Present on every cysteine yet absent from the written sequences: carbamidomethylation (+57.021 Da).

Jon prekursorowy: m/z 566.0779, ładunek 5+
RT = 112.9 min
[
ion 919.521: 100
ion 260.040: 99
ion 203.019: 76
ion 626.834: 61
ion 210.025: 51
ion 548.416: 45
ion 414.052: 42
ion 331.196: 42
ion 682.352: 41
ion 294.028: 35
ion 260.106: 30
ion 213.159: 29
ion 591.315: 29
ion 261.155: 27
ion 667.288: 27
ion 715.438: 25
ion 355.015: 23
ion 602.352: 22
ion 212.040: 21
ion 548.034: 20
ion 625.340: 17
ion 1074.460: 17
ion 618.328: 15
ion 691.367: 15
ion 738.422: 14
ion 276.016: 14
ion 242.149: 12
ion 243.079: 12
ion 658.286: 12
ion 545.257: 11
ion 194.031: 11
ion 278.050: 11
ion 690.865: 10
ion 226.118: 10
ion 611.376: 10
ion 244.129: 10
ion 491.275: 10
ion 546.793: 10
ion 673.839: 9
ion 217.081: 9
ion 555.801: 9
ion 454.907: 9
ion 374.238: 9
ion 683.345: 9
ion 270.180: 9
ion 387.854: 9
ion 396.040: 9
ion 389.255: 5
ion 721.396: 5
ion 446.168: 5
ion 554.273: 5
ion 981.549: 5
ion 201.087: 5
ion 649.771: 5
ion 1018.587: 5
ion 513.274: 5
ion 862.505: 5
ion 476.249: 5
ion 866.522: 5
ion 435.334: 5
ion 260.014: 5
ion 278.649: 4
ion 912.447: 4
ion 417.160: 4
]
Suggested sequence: MQGETNQKTGEELQAAEDKINHLNK - 0.99
Molecular formula: C116H192N36O44S | Calculated mass: 2825.3614 Da | Precursor error: -2.9 ppm | Intensity explained: 31% | Bonds covered: 13 of 24 | Neutral mass: 2825.353 Da | Residues whose order the peaks leave open: M1-Q2, G3-E4, T5-E12, N21-H22, N24-K25
Peak labels: 626.834 = y11++; 682.352 = y12-NH3++; 260.106 = b2; 591.315 = y10++; 261.155 = y2; 667.288 = b12++; 625.340 = y5; 618.328 = y11-NH3++; 691.367 = y12++ M+1; 738.422 = y6; 243.079 = b2-NH3; 658.286 = b12-H2O++; 690.865 = y12++; 244.129 = y2-NH3; 491.275 = y8++; 546.793 = y9-H2O++; 555.801 = y9++; 374.238 = y3; 721.396 = y6-NH3; 446.168 = b4; 981.549 = y8; 866.522 = y7; 417.160 = int TGEE

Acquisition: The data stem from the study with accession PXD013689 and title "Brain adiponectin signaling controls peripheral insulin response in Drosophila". The sample under study is from Drosophila melanogaster. Experimental condition: material: whole larvae lysate; extract: anti-Myc immunoprecipitation. Proteins were digested with trypsin. For these measurements the instrument was Q Exactive.